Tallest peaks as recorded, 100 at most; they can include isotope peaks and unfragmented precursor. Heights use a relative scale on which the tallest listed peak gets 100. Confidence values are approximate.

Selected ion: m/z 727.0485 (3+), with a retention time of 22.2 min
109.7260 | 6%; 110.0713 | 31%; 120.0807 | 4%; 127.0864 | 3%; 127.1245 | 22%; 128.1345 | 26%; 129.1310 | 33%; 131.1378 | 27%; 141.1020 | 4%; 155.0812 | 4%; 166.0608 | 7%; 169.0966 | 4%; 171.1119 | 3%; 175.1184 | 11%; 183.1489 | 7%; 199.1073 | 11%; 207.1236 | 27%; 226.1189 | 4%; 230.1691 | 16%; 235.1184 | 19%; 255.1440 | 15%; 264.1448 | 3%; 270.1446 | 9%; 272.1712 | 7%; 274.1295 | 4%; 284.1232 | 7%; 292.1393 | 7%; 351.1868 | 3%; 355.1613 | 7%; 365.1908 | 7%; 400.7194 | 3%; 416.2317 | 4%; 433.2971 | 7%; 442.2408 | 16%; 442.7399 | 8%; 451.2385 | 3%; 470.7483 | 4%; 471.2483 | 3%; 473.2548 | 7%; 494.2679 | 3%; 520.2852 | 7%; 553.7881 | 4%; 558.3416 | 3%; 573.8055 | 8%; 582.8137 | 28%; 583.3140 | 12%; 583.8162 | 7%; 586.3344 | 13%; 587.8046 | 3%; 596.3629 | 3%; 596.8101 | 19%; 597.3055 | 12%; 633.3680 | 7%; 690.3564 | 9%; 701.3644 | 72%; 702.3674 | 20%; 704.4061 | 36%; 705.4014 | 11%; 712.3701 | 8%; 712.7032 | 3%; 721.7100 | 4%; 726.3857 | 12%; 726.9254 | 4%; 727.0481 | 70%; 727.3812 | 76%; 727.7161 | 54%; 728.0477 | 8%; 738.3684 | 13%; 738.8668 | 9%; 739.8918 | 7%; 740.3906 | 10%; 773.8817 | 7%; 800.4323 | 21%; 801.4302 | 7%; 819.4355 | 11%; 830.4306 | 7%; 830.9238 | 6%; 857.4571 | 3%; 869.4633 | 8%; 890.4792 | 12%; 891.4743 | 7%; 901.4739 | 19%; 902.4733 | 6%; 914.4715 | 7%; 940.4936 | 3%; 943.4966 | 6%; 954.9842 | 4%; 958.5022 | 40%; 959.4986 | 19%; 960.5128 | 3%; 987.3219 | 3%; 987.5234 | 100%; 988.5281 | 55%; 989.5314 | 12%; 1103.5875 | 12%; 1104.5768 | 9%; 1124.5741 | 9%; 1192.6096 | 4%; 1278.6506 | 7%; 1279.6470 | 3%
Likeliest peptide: [TMT6plex]-GEGLDVTGPHPADALFTPR - 99%
Chemical formula: C94[13C]4H152N25[15N]O30; Theoretical neutral mass: 2178.1272 Da; Intensity explained: 80%; Backbone bonds with an ion: 16 of 18; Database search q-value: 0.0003; From protein: 4-hydroxythreonine-4-phosphate dehydrogenase (pdxA, A0A3T1CKE9); Position in protein: 240-258; Organism: Qipengyuania flava; Order not shown by the fragments: G1-E2, F16-T17
What each peak is: 110.07 is imm H; 120.08 is imm F; 127.09 is internal-GP-CO; 127.12 is reporter ion; 128.13 is reporter ion; 129.13 is reporter ion; 131.14 is reporter ion; 141.10 is internal-PA-CO; 155.08 is internal-GP; 169.10 is internal-PA; 171.11 is internal-GL; 175.12 is y1; 199.11 is internal-TP; 207.12 is internal-PH-CO; 230.17 is cleaved tag; 235.12 is internal-PH; 255.14 is y2-NH3; 272.17 is y2; 284.12 is internal-PAD; 292.14 is internal-GPH; 355.16 is internal-PADA; 416.23 is b2; 473.25 is b3; 494.27 is y9++; 520.29 is y4; 553.79 is y10-H2O++; 558.34 is a4; 586.33 is b4; 587.80 is b10-H2O++; 596.81 is b10++; 633.37 is y5; 690.36 is y13++; 701.36 is b5; 702.37 is b5 isotope; 704.41 is y6; 727.05 is p+++; 727.38 is p+++ isotope; 727.72 is p+++ 2nd isotope; 728.05 is p+++ 3rd isotope; 738.37 is b13++; 738.87 is b13++ isotope; 739.89 is y14++; 740.39 is y14++ isotope; 773.88 is b14++; 800.43 is b6; 801.43 is b6 isotope; 819.44 is y7; 830.43 is b15++; 890.48 is y8; 901.47 is b7; 902.47 is b7 isotope; 940.49 is b8-H2O; 958.50 is b8; 959.50 is b8 isotope; 987.52 is y9; 988.53 is y9 isotope; 989.53 is y9 2nd isotope; 1124.57 is y10; 1192.61 is b10; 1278.65 is y12; 1279.65 is y12 isotope

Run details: The sample comes from Qipengyuania flava. Sample details: strain: 21-3; genome: CP032228; material: cells; genotype: wild type; medium: 2216E marine broth in artificial seawater. Protease: trypsin. How were the spectra acquired? On Q Exactive Plus, using HCD.